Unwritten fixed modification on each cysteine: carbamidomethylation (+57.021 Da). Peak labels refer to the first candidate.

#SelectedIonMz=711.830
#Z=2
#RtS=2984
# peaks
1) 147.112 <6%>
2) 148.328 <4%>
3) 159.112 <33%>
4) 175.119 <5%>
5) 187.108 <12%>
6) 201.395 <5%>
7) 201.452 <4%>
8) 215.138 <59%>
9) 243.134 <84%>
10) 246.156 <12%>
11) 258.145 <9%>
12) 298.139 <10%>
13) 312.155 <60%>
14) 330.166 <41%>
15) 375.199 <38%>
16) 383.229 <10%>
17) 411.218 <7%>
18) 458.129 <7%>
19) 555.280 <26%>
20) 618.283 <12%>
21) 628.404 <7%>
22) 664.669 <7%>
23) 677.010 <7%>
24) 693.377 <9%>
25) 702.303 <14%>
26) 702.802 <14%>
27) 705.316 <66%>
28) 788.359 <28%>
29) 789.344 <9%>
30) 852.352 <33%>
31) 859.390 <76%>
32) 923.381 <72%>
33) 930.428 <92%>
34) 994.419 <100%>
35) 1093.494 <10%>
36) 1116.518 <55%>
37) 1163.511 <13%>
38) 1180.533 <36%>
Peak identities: 159.112 internal-SV-CO, 175.119 y1+, 187.108 internal-SV, 215.138 a2+, 243.134 b2+, 246.156 y2+, 258.145 internal-SVA, 312.155 b3-H2O+, 330.166 b3+, 375.199 y3+, 618.283 y5+, 705.316 y6+, 852.352 y7+, 859.390 y8-CH4SO+, 923.381 y8+, 930.428 y9-CH4SO+, 994.419 y9+, 1093.494 y10+, 1180.533 y11+
ID: LESVAAM(+15.99)SQDEAR
Confidence in the match: firm, 99%
Could also be: n/a
PTMs: oxidation on M7; Chemical formula: C56H95N17O24S; Calculated monoisotopic mass: 1421.6457 Da; Matched intensity: 78%; Bonds covered: 10 of 12; Protein match: Ribonuclease Y 1 (rny1, Q6MNQ3); Protein's organism: Bdellovibrio bacteriovorus; Residues the ladder does not order: L1-E2, Q9-D10

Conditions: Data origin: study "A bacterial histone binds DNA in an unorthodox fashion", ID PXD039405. Sample details: organism: Bdellovibrio bacteriovorus; material: cells; extract: whole cell extract; method: Q Exactive, HCD, 120 min gradient. The peptides result from digestion with trypsin. Ion dissociation was performed by HCD.